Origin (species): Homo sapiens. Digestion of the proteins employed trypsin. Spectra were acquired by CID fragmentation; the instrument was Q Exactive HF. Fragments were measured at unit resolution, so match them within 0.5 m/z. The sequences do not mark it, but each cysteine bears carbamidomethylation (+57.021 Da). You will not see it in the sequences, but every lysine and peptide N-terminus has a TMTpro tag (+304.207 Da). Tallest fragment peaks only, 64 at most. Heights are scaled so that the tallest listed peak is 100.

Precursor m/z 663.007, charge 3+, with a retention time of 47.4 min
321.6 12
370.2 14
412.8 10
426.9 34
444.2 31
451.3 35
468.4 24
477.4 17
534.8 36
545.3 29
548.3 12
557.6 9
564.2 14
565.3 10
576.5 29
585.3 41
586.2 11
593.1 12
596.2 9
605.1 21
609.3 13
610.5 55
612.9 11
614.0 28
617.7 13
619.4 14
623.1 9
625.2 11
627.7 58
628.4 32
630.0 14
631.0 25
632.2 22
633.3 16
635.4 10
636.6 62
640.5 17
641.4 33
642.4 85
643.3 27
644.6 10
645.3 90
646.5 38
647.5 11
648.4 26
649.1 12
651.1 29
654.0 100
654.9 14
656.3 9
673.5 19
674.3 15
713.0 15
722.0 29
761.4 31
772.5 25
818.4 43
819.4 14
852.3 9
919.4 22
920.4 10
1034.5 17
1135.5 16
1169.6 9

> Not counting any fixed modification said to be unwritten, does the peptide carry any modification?
No modification to report.

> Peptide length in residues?
Number of residues: 16.

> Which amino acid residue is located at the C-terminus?
Arginine, symbol R.

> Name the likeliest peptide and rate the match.
HAEPLTDTGSETPTAR (confident, 99%)

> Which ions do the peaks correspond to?
642.4  b3
818.4  y8
585.3  b8²⁺
534.8  b7²⁺
426.9  b5²⁺
444.2  y4
761.4  y7
576.5  b8-H2O²⁺
722.0  b11²⁺
545.3  y5
614.0  b9²⁺
643.3  b3 13C
648.4  b10-H2O²⁺
772.5  b12²⁺
919.4  y9
673.5  y13²⁺
1034.5  y10
477.4  b6²⁺
1135.5  y11
713.0  b11-H2O²⁺
674.3  y6
819.4  y8 13C
370.2  b4²⁺
920.4  y9 13C
1169.6  b8
656.3  y6-H2O